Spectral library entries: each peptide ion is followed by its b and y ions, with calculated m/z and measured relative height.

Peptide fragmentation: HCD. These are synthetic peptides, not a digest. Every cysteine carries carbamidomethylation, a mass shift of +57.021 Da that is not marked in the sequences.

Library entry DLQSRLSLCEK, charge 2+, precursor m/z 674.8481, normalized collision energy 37
1202.5834 ; intensité 47 "b10"
1120.5779 ; intensité 43 "y9"
1073.5408 ; intensité 50 "b9"
992.5193 ; intensité 56 "y8"
913.5101 ; intensité 100 "b8"
905.4873 ; intensité 11 "y7"
800.4261 ; intensité 79 "b7"
749.3862 ; intensité 15 "y6"
713.3940 ; intensité 21 "b6"
636.3021 ; intensité 27 "y5"
617.3347 ; intensité 58 "y10(2+)"
600.3100 ; intensité 46 "b5"
560.7926 ; intensité 21 "y9(2+)"
549.2701 ; intensité 23 "y4"
537.2740 ; intensité 3 "b9(2+)"
496.7633 ; intensité 6 "y8(2+)"
444.2089 ; intensité 5 "b4"
436.1860 ; intensité 85 "y3"
400.7167 ; intensité 7 "b7(2+)"
357.1768 ; intensité 16 "b3"
300.6586 ; intensité 2 "b5(2+)"
276.1554 ; intensité 49 "y2"
229.1183 ; intensité 43 "b2"
147.1128 ; intensité 98 "y1"

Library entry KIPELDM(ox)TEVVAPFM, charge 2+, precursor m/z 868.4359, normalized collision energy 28
1342.6923 ; intensité 57 "b12"
1271.6552 ; intensité 20 "b11"
1172.5868 ; intensité 13 "b10"
1073.5183 ; intensité 6 "b9"
944.4758 ; intensité 1 "b8"
793.9103 ; intensité 1 "b14(2+)"
720.3762 ; intensité 4 "b13(2+)"
696.3926 ; intensité 2 "b6"
671.8498 ; intensité 5 "b12(2+)"
663.3535 ; intensité 1 "y6"
636.3312 ; intensité 6 "b11(2+)"
586.7970 ; intensité 7 "b10(2+)"
581.3657 ; intensité 1 "b5"
564.2850 ; intensité 1 "y5"
537.2628 ; intensité 3 "b9(2+)"
465.2166 ; intensité 24 "y4"
394.1795 ; intensité 100 "y3"
297.1267 ; intensité 16 "y2"
242.1863 ; intensité 2 "b2"
150.0583 ; intensité 2 "y1"

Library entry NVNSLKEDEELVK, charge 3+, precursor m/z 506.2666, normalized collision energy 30
861.4200 ; intensité 100 "y7"
732.3774 ; intensité 48 "y6"
701.8748 ; intensité 19 "y12(2+)"
652.3406 ; intensité 55 "y11(2+)"
617.3505 ; intensité 26 "y5"
595.3192 ; intensité 31 "y10(2+)"
551.8032 ; intensité 5 "y9(2+)"
495.2611 ; intensité 22 "y8(2+)"
488.3079 ; intensité 18 "y4"
431.2137 ; intensité 8 "y7(2+)"
359.2653 ; intensité 11 "y3"
246.1812 ; intensité 18 "y2"
214.1186 ; intensité 37 "b2"
147.1128 ; intensité 52 "y1"

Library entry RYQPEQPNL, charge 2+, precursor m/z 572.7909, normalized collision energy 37
1013.4799 ; intensité 7 "b8"
802.3842 ; intensité 82 "b6"
674.3256 ; intensité 100 "b5"
545.2831 ; intensité 2 "b4"
448.2303 ; intensité 79 "b3"
343.1976 ; intensité 37 "y3"
337.6665 ; intensité 2 "b5(2+)"
320.1717 ; intensité 9 "b2"
273.1452 ; intensité 3 "b4(2+)"
246.1448 ; intensité 15 "y2"
132.1019 ; intensité 4 "y1"

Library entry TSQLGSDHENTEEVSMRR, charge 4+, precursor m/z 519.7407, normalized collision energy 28
880.4050 ; intensité 12 "y15(2+)"
823.8630 ; intensité 29 "y14(2+)"
795.3523 ; intensité 7 "y13(2+)"
751.8362 ; intensité 3 "y12(2+)"
694.3228 ; intensité 14 "y11(2+)"
658.9693 ; intensité 26 "y17(3+)"
629.9586 ; intensité 15 "y16(3+)"
625.7933 ; intensité 12 "y10(2+)"
587.2725 ; intensité 94 "y15(3+)"
561.2720 ; intensité 10 "y9(2+)"
549.5778 ; intensité 100 "y14(3+)"
530.5706 ; intensité 10 "y13(3+)"
501.5599 ; intensité 4 "y12(3+)"
487.2511 ; intensité 4 "b5"
463.2176 ; intensité 11 "y11(3+)"
430.2296 ; intensité 3 "b4"
389.2054 ; intensité 7 "y6(2+)"
324.6841 ; intensité 4 "y5(2+)"
317.1456 ; intensité 6 "b3"
189.0870 ; intensité 24 "b2"
175.1190 ; intensité 4 "y1"

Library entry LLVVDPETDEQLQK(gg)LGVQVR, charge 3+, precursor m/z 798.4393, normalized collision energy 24
1154.7004 ; intensité 4 "y9"
1140.6133 ; intensité 4 "y19(2+)"
1084.0713 ; intensité 51 "y18(2+)"
1041.6163 ; intensité 6 "y8"
1034.5371 ; intensité 65 "y17(2+)"
985.0029 ; intensité 72 "y16(2+)"
927.4894 ; intensité 100 "y15(2+)"
918.4911 ; intensité 4 "b15(2+)"
913.5578 ; intensité 8 "y7"
878.9630 ; intensité 3 "y14(2+)"
814.4418 ; intensité 5 "y13(2+)"
763.9179 ; intensité 2 "y12(2+)"
671.4199 ; intensité 12 "y6"
558.3358 ; intensité 21 "y5"
540.3392 ; intensité 13 "b5"
501.3144 ; intensité 3 "y4"
457.2825 ; intensité 2 "y7(2+)"
425.3122 ; intensité 9 "b4"
402.2459 ; intensité 10 "y3"
326.2438 ; intensité 40 "b3"
274.1874 ; intensité 3 "y2"
227.1754 ; intensité 60 "b2"
175.1190 ; intensité 4 "y1"

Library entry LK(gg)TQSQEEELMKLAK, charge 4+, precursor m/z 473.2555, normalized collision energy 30
1090.5813 ; intensité 25 "y9"
961.5387 ; intensité 32 "y8"
832.4961 ; intensité 63 "y7"
703.4535 ; intensité 91 "y6"
672.3675 ; intensité 15 "b5"
653.3396 ; intensité 92 "y11(2+)"
609.8235 ; intensité 46 "y10(2+)"
592.9769 ; intensité 14 "y14(3+)"
590.3694 ; intensité 90 "y5"
585.3355 ; intensité 42 "b4"
545.7943 ; intensité 100 "y9(2+)"
481.2730 ; intensité 38 "y8(2+)"
459.3289 ; intensité 66 "y4"
457.2769 ; intensité 29 "b3"
416.7517 ; intensité 30 "y7(2+)"
356.2292 ; intensité 57 "b2"
352.2304 ; intensité 30 "y6(2+)"
336.6874 ; intensité 26 "b5(2+)"
331.2340 ; intensité 47 "y3"
295.6884 ; intensité 9 "y5(2+)"
218.1499 ; intensité 57 "y2"
147.1128 ; intensité 99 "y1"

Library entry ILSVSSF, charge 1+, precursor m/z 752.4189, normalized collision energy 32
526.2507 ; intensité 5 "y5"
500.3079 ; intensité 5 "b5"
439.2187 ; intensité 5 "y4"
413.2758 ; intensité 3 "b4"
340.1503 ; intensité 32 "y3"
314.2074 ; intensité 86 "b3"
253.1183 ; intensité 37 "y2"
227.1754 ; intensité 100 "b2"
166.0863 ; intensité 25 "y1"

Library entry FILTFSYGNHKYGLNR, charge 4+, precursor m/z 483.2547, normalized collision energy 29
1058.5490 ; intensité 2 "y9"
887.4846 ; intensité 4 "y7"
835.4259 ; intensité 4 "y14(2+)"
778.8839 ; intensité 55 "y13(2+)"
750.4257 ; intensité 10 "y6"
728.3600 ; intensité 100 "y12(2+)"
654.8258 ; intensité 89 "y11(2+)"
622.3307 ; intensité 21 "y5"
611.3098 ; intensité 39 "y10(2+)"
557.2864 ; intensité 9 "y14(3+)"
529.7781 ; intensité 26 "y9(2+)"
519.5917 ; intensité 6 "y13(3+)"
501.2674 ; intensité 4 "y8(2+)"
485.9091 ; intensité 12 "y12(3+)"
475.2915 ; intensité 3 "b4"
459.2674 ; intensité 11 "y4"
444.2459 ; intensité 7 "y7(2+)"
436.8863 ; intensité 5 "y11(3+)"
407.8756 ; intensité 3 "y10(3+)"
402.2459 ; intensité 2 "y3"
375.7165 ; intensité 2 "y6(2+)"
374.2438 ; intensité 3 "b3"
353.5212 ; intensité 1 "y9(3+)"
289.1619 ; intensité 2 "y2"
261.1598 ; intensité 27 "b2"
175.1190 ; intensité 5 "y1"

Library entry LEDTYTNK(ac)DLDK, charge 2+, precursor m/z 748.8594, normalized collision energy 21
1383.6274 ; intensité 7 "y11"
1350.6060 ; intensité 9 "b11"
1254.5848 ; intensité 100 "y10"
1235.5790 ; intensité 6 "b10"
1139.5579 ; intensité 33 "y9"
1122.4950 ; intensité 5 "b9"
1038.5103 ; intensité 53 "y8"
1007.4680 ; intensité 6 "b8"
875.4469 ; intensité 88 "y7"
837.3625 ; intensité 3 "b7"
774.3992 ; intensité 32 "y6"
723.3196 ; intensité 9 "b6"
692.3174 ; intensité 15 "y11(2+)"
660.3563 ; intensité 12 "y5"
627.7961 ; intensité 22 "y10(2+)"
622.2719 ; intensité 22 "b5"
570.2826 ; intensité 3 "y9(2+)"
519.7587 ; intensité 6 "y8(2+)"
490.2508 ; intensité 17 "y4"
459.2086 ; intensité 22 "b4"
375.2238 ; intensité 7 "y3"
358.1609 ; intensité 29 "b3"
262.1397 ; intensité 15 "y2"
243.1339 ; intensité 59 "b2"
147.1128 ; intensité 6 "y1"

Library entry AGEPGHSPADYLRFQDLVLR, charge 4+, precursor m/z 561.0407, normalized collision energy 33
992.5236 ; intensité 6 "y17(2+)"
943.9972 ; intensité 11 "y16(2+)"
915.4865 ; intensité 6 "y15(2+)"
890.5094 ; intensité 2 "y7"
846.9570 ; intensité 61 "y14(2+)"
803.4410 ; intensité 100 "y13(2+)"
754.9146 ; intensité 12 "y12(2+)"
724.0395 ; intensité 10 "y19(3+)"
719.3961 ; intensité 24 "y11(2+)"
662.0181 ; intensité 65 "y17(3+)"
661.8826 ; intensité 41 "y10(2+)"
629.6672 ; intensité 3 "y16(3+)"
615.3824 ; intensité 3 "y5"
610.6601 ; intensité 20 "y15(3+)"
580.3510 ; intensité 14 "y9(2+)"
535.9631 ; intensité 2 "y13(3+)"
523.8089 ; intensité 5 "y8(2+)"
500.3555 ; intensité 21 "y4"
387.2714 ; intensité 6 "y3"
288.2030 ; intensité 6 "y2"
258.1085 ; intensité 11 "b3"
175.1190 ; intensité 15 "y1"
129.0659 ; intensité 22 "b2"